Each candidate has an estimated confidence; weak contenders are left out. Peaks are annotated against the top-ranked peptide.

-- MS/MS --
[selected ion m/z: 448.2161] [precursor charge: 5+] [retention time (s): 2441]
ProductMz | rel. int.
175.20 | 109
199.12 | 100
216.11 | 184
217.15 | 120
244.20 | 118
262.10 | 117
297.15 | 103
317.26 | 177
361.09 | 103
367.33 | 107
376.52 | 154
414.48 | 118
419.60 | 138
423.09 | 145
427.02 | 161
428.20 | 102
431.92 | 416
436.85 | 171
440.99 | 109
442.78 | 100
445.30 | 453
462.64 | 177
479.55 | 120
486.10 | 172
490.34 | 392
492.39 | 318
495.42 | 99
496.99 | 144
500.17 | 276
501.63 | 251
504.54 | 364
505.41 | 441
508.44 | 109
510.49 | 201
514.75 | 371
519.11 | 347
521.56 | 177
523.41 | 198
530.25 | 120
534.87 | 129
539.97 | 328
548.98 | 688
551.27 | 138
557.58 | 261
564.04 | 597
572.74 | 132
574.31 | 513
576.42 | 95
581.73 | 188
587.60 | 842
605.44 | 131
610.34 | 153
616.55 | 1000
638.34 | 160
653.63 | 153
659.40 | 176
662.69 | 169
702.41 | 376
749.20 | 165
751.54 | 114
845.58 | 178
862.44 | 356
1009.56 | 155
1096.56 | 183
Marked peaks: 175.20 = y1 | 317.26 = y3 | 445.30 = y4 | 574.31 = y5 | 702.41 = y6 | 862.44 = y7 | 431.92 = y7^2+ | 1009.56 = y8 | 505.41 = y8^2+ | 1096.56 = y9 | 548.98 = y9^2+ | 605.44 = y10^2+ | 564.04 = y14^3+ | 587.60 = y15^3+ | 616.55 = y16^3+ | 262.10 = b2 | 514.75 = b9^2+ | 244.20 = b2-H2O | 539.97 = y13^3+ or y9-H2O^2+
Proposed peptide: FNESAADRHISFC(cam)KEQAAR (confidence 99%)
Modifications: carbamidomethylation on C13
Formula: C94H145N31O31S
Bonds covered: 13 of 18
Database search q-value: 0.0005
Measured neutral mass: 2236.044 Da

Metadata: Derived from Pogona vitticeps. Protein cleavage by trypsin. Tandem mass spectra were obtained on Orbitrap Fusion Lumos. Expect fragment mass errors of up to 0.5 m/z.